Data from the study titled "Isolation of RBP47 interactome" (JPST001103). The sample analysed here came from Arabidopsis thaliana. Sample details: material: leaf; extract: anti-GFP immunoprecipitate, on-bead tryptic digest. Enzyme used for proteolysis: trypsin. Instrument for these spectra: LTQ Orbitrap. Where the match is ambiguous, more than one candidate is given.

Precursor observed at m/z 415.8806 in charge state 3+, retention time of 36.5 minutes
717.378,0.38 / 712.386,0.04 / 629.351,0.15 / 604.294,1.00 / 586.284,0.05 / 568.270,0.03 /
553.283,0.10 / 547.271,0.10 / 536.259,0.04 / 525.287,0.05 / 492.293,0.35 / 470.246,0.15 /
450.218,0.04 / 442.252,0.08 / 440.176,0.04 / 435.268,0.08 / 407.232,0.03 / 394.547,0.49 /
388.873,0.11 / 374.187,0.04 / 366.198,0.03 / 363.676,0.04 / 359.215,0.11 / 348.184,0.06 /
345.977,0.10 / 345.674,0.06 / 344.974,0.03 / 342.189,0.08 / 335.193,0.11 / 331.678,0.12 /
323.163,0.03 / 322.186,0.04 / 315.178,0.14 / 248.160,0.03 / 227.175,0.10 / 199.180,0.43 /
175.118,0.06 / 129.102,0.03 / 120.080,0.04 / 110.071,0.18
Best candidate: RANQM[+15.9949]HGLFR - almost certain
Elemental formula: C52H84N20O14S; Mass error: +0.2 ppm; Explained intensity: 39%; Bonds covered: 7 of 9; Observed mass: 1244.620 Da
Ions assigned: 110.071 [imm H], 120.080 [imm F], 175.118 [y1], 315.178 [y5^2], 322.186 [y2], 342.189 [b3], 394.547 [precursor-CH4SO^3], 435.268 [y3], 442.252 [a4], 470.246 [b4], 492.293 [y4], 536.259 [b9^2], 553.283 [b5-CH4SO], 629.351 [y5], 712.386 [y6-CH4SO]